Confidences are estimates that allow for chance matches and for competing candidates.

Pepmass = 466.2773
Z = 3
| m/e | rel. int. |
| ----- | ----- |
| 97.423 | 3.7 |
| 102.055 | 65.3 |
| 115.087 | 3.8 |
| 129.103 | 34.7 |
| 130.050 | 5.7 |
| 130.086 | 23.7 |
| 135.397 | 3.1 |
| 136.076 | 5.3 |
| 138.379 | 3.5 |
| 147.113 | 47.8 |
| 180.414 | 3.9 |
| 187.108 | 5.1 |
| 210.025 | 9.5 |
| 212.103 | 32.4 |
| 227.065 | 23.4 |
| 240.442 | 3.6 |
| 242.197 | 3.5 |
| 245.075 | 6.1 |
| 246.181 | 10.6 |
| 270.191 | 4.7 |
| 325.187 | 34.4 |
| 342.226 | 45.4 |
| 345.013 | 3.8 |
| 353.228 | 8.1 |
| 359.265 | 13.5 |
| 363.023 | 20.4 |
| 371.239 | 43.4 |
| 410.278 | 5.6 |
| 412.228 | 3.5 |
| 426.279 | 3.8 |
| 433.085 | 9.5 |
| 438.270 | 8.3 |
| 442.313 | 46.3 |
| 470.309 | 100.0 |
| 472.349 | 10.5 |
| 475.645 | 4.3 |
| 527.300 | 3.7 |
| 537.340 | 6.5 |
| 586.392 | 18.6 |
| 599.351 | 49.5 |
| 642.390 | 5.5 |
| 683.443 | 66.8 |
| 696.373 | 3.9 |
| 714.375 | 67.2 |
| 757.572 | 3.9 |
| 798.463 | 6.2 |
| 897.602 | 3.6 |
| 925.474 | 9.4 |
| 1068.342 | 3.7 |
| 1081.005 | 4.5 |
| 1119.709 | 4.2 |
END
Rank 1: RITVEDPNLIVK (almost certain, 99%)
Formula: C62H109N17O19 | Mass error: +1.1 ppm | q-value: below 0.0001 | Residues the ladder does not order: R1-I2
Assigned peaks: y1 147.113, y2 246.181, y3 359.265, y4 472.349, y5 586.392, y6 683.443, y6(2+) 342.226, b2 270.191, b3 371.239, b4 470.309, b5 599.351, b6 714.375, b8 925.474, y1-18 129.103, y1-17 130.086, b3-18 353.228, b6-18 696.373, a2 242.197, a4 442.313, int(PN) 212.103, int(ED-18) 227.065, int(ED) 245.075, int(PNL) 325.187, int(PNLI) 438.270, int(PNLIV) 537.340, imm(E) 102.055

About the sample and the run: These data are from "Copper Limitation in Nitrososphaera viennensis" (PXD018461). Sample: Nitrososphaera viennensis EN76. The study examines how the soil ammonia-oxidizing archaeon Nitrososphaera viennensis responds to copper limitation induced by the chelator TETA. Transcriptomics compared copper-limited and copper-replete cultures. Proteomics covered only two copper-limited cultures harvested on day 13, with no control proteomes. Sample conditions: strain: EN76; material: cells; treatment: copper limitation (TETA chelator); time: 13 days; extract: TRIzol protein extract. Enzymatic digestion was performed using trypsin. Analysis was carried out on Q Exactive Plus. Charge deconvolution was applied to those fragments whose charge was readable.